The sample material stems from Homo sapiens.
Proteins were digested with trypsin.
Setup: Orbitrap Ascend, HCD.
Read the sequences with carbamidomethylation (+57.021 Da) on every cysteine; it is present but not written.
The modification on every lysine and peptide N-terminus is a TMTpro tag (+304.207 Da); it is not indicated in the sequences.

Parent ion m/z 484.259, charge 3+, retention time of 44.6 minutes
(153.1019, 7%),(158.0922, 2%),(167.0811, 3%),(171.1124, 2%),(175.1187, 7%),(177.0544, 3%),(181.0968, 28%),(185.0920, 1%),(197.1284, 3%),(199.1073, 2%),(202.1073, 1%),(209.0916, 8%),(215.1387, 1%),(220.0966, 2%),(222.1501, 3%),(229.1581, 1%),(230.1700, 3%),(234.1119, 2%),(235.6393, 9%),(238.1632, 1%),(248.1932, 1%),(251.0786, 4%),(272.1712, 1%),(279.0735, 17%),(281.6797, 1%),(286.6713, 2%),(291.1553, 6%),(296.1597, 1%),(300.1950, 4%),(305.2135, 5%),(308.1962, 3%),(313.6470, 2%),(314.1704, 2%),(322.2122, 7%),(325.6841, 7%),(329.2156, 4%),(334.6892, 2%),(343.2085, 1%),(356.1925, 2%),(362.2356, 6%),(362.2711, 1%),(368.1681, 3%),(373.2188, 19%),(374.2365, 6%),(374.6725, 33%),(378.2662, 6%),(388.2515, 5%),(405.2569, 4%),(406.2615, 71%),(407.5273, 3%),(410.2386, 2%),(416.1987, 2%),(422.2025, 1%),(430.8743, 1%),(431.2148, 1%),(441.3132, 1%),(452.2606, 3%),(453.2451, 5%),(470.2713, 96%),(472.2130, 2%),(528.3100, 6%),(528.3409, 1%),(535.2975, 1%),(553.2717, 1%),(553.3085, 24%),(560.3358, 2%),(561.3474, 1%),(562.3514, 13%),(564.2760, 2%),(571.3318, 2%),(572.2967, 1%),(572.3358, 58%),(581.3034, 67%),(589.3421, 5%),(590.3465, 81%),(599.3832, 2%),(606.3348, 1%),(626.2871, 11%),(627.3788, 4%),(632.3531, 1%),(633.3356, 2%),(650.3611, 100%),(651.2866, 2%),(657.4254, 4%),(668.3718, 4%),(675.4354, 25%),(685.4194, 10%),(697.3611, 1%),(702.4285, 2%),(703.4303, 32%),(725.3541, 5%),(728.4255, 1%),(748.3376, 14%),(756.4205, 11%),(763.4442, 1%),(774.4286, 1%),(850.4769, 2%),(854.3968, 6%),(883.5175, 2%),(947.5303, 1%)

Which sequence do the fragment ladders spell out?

The neutral mass is 1449.755 Da for the 3+ precursor at m/z 484.259.

y ions: C-terminus first, starting mass water plus a proton (19.018):
y1 175.1187: +156.1009 = R
y3 373.2188: +198.1001 = a gap that fits P + T (order open)
y4 470.2713: +97.0525 = P
y5 651.2866: +181.0153 = T(+79.97)
y6 748.3376: +97.0510 = P
What is left from the last y ion to MH+: 702.42 = an unread stretch

Take a proton (1.007) as the start and read the b series from the N-terminus:
b1 406.2615: +405.2542 = T with the terminal +304.21
b3 590.3465: +184.0850 = a gap that fits P + S (order open)
b4 703.4303: +113.0838 = L/I

What the steps support is T[gap 184.0850]LPT(+79.97)P[gap 198.1001]R; they leave the rest open. L stands for leucine or isoleucine, which have the same mass.

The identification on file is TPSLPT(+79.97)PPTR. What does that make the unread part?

184.0850: PS, 184.085 by calculation
198.1001: PT, 198.100 by calculation
Whole peptide: calculated 1449.755 Da, measured 1449.755.

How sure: 99%
Peak identities: y1-NH3 158.0922; int PS-H2O 167.0811; int PT-CO 171.1124; y1 175.1187; int PT-H2O 181.0968; int PS 185.0920; int PT 199.1073; y4++ 235.6393; int PT(+79.97)-CO 251.0786; int PT(+79.97) 279.0735; int PPT 296.1597; intact tag 305.2135; y6-H3PO4++ 325.6841; y3-NH3 356.1925; y3 373.2188; y6++ 374.6725; a1 378.2662; b1 406.2615; y7++ 431.2148; y4-H2O 452.2606; y4-NH3 453.2451; y4 470.2713; y5-H3PO4 553.3085; a3 562.3514; b3-H2O 572.3358; b3 590.3465; y6-H3PO4 650.3611; y5 651.2866; a4 675.4354; b4-H2O 685.4194; b4 703.4303; y6 748.3376; y7-H3PO4 763.4442; y8-H3PO4 850.4769; b6-H3PO4 883.5175; y9-H3PO4 947.5303